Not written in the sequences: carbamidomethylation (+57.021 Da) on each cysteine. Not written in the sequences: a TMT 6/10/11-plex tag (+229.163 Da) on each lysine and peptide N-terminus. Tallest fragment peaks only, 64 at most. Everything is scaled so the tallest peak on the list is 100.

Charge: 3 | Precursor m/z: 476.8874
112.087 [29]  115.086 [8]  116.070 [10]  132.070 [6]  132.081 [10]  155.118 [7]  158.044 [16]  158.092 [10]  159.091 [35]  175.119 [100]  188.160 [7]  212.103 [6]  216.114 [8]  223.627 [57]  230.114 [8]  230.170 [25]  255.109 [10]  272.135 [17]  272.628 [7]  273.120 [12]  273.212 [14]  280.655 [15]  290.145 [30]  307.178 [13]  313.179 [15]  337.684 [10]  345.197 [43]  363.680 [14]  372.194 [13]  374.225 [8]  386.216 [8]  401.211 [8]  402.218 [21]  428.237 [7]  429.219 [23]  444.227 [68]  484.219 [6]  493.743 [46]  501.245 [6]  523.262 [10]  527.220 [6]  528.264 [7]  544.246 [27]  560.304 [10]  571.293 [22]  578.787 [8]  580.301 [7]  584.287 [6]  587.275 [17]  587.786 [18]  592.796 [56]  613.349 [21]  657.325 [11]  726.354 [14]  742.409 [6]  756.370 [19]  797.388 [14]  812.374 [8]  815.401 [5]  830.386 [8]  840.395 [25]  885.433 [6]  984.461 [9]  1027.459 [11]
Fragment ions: 175.119 (y1); 290.145 (y2); 223.627 (y3 2+); 337.684 (y5 2+); 345.197 (b1); 402.218 (b2); 158.092 (y1-NH3); 272.135 (y2-H2O); 273.120 (y2-NH3); 428.237 (y3-H2O); 429.219 (y3-NH3); 544.246 (y4-NH3); 272.628 (y4-NH3 2+); 372.194 (y6-H3PO4 2+); 493.743 (y8-H3PO4 2+); 885.433 (b6-H3PO4); 578.787 (b8-H3PO4 2+); 374.225 (a2); 560.304 (a3); 444.227 (prec-H3PO4 3+); 112.087 (immonium R-NH3); 159.091 (immonium W); 230.170 (tag ion)
What it could be: {"DGWS[Phospho]LDRDR": "99%"}
Modified residues: phosphorylation on S4
Elemental formula: C54[13C]4H91N17[15N]O22P
Calculated monoisotopic mass: 1427.6397 Da
Precursor mass error: +0.4 ppm
Bonds covered: 6 of 8
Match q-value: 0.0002
Species: Homo sapiens

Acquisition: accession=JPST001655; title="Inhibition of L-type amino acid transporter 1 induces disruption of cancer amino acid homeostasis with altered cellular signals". The sample derives from Homo sapiens. Experimental condition: material: biliary tract cancer cells; strain: KKU-100; time: 30 min; extract: Fe(III)-IMAC phosphopeptide enrichment. Cleaved with trypsin. Measurements were performed with Q Exactive as the instrument.